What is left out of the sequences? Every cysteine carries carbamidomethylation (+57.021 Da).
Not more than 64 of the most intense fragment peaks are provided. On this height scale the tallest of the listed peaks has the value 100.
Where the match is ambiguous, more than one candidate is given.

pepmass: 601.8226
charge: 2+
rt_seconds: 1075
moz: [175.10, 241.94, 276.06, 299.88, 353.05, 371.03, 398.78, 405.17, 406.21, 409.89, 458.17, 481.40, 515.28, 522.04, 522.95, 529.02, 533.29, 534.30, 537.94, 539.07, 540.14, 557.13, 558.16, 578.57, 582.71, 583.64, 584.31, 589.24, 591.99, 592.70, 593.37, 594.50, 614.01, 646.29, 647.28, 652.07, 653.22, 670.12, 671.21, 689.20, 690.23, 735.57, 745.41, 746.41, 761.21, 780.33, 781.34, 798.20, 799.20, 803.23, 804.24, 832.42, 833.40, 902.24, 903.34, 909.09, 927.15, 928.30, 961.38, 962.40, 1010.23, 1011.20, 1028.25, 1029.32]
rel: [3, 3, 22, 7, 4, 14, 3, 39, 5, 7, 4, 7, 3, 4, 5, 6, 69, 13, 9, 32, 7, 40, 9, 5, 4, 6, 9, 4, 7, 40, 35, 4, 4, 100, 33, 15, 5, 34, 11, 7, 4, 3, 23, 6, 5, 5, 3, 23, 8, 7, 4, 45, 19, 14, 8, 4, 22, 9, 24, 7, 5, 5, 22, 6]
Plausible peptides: {"AGIESVLQETR": "99%"}
Precursor mass error: +0.3 ppm; Source protein: Acetyl-coenzyme A synthetase (acsA, B2U6V1); Position in protein: 2-12; Order not fixed by the main ion series: A1-G2
What each peak is: 646.29 (y5), 533.29 (y4), 832.42 (y7), 592.70 (precursor-H2O^2+), 557.13 (b6), 405.17 (y3), 670.12 (b7), 647.28 (y5 13C), 961.38 (y8), 745.41 (y6), 798.20 (b8), 276.06 (y2), 927.15 (b9), 1028.25 (b10), 833.40 (y7 13C), 652.07 (b7-H2O), 371.03 (b4), 534.30 (y4 13C), 671.21 (b7 13C), 558.16 (b6 13C), 537.94 (y9^2+), 928.30 (b9 13C), 799.20 (b8 13C), 962.40 (y8 13C), 1029.32 (b10 13C), 746.41 (y6 13C), 780.33 (b8-H2O), 406.21 (y3 13C), 653.22 (b7-H2O 13C), 458.17 (b5), 353.05 (b4-H2O), 241.94 (b3), 175.10 (y1)

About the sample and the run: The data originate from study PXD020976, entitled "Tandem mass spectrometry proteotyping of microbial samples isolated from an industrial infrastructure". The digesting enzyme was trypsin. Note that the instrument was LTQ Orbitrap. The fragment scans are low resolution (about ±0.5 m/z).